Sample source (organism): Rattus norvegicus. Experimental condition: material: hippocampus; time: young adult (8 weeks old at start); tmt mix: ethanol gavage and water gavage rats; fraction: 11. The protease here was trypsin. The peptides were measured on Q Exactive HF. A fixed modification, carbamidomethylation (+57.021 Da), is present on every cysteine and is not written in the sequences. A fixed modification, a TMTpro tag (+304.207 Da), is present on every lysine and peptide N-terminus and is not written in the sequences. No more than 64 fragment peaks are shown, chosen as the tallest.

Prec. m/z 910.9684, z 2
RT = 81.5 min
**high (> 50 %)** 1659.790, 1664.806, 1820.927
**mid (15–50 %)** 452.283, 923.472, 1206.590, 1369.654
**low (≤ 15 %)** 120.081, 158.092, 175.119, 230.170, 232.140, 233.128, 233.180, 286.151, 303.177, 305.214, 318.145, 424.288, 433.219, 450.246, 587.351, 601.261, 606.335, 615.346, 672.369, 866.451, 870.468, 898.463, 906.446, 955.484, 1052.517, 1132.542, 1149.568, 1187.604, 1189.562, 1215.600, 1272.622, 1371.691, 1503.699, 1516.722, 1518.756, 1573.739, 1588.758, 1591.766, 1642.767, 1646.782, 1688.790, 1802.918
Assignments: imm F at 120.081, y_1-NH3 at 158.092, y_1 at 175.119, y_2 at 232.140, y_3-NH3 at 286.151, y_3 at 303.177, tag ion at 305.214, YGP internal at 318.145, a_1 at 424.288, y_4-NH3 at 433.219, y_4 at 450.246, b_1 at 452.283, a_2 at 587.351, PEGPYG internal at 601.261, y_6 at 606.335, b_2 at 615.346, b_3 at 672.369, y_8 at 866.451, a_5 at 870.468, b_5 at 898.463, y_9-NH3 at 906.446, y_9 at 923.472, b_6 at 955.484, y_11-NH3 at 1132.542, y_11 at 1149.568, a_8 at 1187.604, y_12-NH3 at 1189.562, y_12 at 1206.590, b_8 at 1215.600, b_9 at 1272.622, y_13 at 1369.654, b_10 at 1371.691, b_11 at 1518.756, precursor at 1820.927
Proposed peptide: FYGPEGPYGVFAGR
Confidence: very high, 99%
Bond coverage: 11 of 13 | From protein: Membrane-associated progesterone receptor component 1 (Pgrmc1, P70580) | Residues: 106-119 | Species: Rattus norvegicus